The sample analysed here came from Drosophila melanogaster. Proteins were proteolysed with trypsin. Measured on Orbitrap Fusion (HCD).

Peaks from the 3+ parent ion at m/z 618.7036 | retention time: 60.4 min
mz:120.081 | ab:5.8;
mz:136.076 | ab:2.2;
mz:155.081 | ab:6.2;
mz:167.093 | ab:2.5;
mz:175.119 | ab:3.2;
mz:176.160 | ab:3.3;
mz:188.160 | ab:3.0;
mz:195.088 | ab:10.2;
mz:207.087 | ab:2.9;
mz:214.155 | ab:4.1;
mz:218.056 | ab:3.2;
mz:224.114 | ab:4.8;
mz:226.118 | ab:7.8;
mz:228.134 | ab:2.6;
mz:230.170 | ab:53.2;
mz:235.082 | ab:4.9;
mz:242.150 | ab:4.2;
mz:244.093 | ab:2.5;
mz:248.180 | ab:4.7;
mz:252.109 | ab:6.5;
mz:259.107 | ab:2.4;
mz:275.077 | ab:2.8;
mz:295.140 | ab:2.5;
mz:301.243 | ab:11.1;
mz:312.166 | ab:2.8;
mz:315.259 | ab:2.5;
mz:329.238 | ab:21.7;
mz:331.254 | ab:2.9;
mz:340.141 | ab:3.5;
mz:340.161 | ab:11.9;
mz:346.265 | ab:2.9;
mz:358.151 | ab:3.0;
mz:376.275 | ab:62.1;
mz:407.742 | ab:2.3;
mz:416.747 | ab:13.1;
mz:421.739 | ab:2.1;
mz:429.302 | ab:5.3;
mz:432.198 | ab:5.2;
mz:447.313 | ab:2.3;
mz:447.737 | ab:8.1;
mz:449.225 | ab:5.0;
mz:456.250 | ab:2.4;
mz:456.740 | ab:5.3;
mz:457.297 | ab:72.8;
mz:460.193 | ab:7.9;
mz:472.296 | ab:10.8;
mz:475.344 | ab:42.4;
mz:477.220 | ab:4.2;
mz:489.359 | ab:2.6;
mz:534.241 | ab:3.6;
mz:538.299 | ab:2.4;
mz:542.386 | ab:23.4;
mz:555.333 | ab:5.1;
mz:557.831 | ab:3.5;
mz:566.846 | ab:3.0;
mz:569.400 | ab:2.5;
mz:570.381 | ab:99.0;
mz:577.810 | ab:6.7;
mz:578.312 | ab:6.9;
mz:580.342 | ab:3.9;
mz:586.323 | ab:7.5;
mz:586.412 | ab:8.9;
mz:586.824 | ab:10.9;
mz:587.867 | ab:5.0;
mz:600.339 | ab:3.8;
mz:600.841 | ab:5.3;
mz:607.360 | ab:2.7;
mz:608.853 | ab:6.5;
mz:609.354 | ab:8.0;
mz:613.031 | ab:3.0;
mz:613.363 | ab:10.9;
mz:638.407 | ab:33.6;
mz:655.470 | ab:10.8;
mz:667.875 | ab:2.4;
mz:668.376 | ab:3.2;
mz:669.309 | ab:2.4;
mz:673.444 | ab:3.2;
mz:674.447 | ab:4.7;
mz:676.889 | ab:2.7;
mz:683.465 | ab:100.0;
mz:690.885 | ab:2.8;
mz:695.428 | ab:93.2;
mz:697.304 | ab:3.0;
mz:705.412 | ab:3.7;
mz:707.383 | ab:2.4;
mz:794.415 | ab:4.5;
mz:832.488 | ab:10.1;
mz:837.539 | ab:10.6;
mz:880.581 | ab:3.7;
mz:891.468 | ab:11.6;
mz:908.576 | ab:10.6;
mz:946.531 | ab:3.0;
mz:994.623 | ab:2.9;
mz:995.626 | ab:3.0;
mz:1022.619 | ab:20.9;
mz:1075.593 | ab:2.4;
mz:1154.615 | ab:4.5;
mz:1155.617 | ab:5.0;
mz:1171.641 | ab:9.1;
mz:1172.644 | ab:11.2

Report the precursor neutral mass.
A neutral mass of 1853.089 Da follows from (m/z − 1.00728) × 3.

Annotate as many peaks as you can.
136.076  imm(Y)
155.081  internal PG
167.093  internal HG-CO
195.088  internal HG
214.155  internal QI-CO
224.114  internal NH-CO
226.118  internal PGA
230.170  tag ion
242.150  internal QI
252.109  internal NH
301.243  a1
329.238  b1
340.161  internal PGAN
358.151  internal HGY
376.275  y1
416.747  y5++
429.302  a2
457.297  b2
475.344  y2
477.220  internal PGANH
534.241  internal PGANHG
542.386  a3
570.381  b3
577.810  y9-NH3++
578.312  y9-NH3++ isotope
580.342  b9++
586.323  y9++
586.824  y9++ isotope
600.339  b10-NH3++
600.841  b10-NH3++ isotope
608.853  b10++
609.354  b10++ isotope
613.031  p-NH3+++
638.407  y3
655.470  a4
683.465  b4
695.428  y4
832.488  y5
837.539  b6
880.581  a7
908.576  b7
946.531  y6
994.623  a8
995.626  a8 isotope
1022.619  b8
1154.615  y9-NH3
1155.617  y9-NH3 isotope
1171.641  y9
1172.644  y9 isotope

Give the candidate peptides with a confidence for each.
[TMT6plex]-VQIIPGANHGYVK[TMT6plex] (confidence 0.99)

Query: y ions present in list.
y1, y2, y3, y4, y5, y6 and y9.